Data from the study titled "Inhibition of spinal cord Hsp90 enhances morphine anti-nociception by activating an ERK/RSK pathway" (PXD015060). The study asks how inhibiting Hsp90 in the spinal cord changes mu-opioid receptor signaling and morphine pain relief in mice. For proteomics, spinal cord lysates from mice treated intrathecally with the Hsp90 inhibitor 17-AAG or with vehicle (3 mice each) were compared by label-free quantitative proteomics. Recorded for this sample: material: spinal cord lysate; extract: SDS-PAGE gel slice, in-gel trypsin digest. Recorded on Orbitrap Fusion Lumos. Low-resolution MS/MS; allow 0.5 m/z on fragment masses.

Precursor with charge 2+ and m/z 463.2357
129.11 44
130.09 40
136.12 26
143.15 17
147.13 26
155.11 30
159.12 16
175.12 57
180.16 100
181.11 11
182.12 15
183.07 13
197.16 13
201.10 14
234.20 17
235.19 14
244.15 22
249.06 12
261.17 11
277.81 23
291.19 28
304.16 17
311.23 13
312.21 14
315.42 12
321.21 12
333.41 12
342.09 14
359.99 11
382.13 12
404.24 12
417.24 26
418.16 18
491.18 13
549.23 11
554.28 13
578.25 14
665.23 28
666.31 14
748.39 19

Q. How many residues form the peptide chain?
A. 9 residues long.

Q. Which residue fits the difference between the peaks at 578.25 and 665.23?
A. That is a gap of 86.98, so it matches serine (S) (residue mass 87.03).

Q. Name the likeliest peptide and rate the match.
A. LM[Oxidation]SSSLGSK (firm, 99%)

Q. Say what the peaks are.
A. y1-H2O 129.11; y1 147.13; y2 234.20; b2 261.17; y3 291.19; y7++ 333.41; y4 404.24; b4-H2O 417.24; y5 491.18; y6 578.25; y7 665.23; y7 iso1 666.31

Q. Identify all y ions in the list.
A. y1, y2, y3, y4, y5, y6 and y7.

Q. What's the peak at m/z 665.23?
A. m/z 665.23, ion y7, the last 7 residues (SSSLGSK), charge 1+.